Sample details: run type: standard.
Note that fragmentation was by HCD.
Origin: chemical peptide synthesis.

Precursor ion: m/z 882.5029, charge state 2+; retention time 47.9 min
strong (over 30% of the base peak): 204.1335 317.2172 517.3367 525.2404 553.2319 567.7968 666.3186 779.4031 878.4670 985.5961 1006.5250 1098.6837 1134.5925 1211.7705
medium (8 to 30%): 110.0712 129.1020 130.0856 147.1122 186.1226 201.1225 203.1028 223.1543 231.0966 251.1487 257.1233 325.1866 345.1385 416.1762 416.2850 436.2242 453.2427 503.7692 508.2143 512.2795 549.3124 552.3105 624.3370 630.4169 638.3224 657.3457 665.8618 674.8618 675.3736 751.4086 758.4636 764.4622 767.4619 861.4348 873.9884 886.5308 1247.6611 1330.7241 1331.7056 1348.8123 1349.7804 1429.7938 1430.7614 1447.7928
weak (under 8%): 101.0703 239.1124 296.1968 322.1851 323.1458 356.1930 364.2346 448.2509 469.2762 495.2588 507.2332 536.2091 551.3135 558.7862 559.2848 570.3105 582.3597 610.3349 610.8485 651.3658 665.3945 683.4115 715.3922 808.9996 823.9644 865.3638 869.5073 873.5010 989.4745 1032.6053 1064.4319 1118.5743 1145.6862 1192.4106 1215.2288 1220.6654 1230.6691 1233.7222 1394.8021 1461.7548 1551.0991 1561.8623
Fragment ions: y1 +K 147.1122; y2 +G 204.1335; y3 +L 317.2172; y4 +V 416.2850; y5 +T 517.3367; y6 +L 630.4169; y7 +Q 758.4636; y8 +Q 886.5308; y9 +V 985.5961; y10 +L 1098.6837; y11 +L 1211.7705; y12 +H 1348.8123; y14²⁺ +NA 767.4619; b2 +TE 231.0966; b3 +N 345.1385; b4 +A 416.1762; b5 +H 553.2319; b6 +L 666.3186; b7 +L 779.4031; b8 +V 878.4670; b9 +Q 1006.5250; b9²⁺ 503.7692; b10 +Q 1134.5925; b10²⁺ 567.7968; b11 +L 1247.6611; b11²⁺ 624.3370; b12²⁺ +T 674.8618; b13 +V 1447.7928; y1-H2O 129.1020; y1-NH3 130.0856; y2-H2O 186.1226; y8-NH3 869.5073; b5-NH3 536.2091; b8-NH3 861.4348; b9-NH3²⁺ 495.2588; b10-H2O²⁺ 558.7862; b10-NH3²⁺ 559.2848; b12-H2O 1330.7241; b12-NH3 1331.7056; b12-H2O²⁺ 665.8618; b13-NH3 1430.7614; b13-H2O²⁺ 715.3922; a2 203.1028; a5 525.2404; a6 638.3224; a7 751.4086; prec-H2O²⁺ 873.5010; prec-NH3²⁺ 873.9884; int. TV 201.1225; int. HL-CO 223.1543; int. HL 251.1487; int. QQ 257.1233; int. AHL 322.1851; int. NAH 323.1458; int. VQQ 356.1930; int. HLL 364.2346; int. LVQQ 469.2762; immonium Q 101.0703; immonium H 110.0712
Plausible peptides:
1. TENAHLLVQQLTVLGK, confident, 99%
Elemental formula: C78H134N22O24
Matched intensity: 81%
Bond coverage: 14 of 15
Precursor neutral mass: 1762.991 Da
Residues whose order the peaks leave open: T1-E2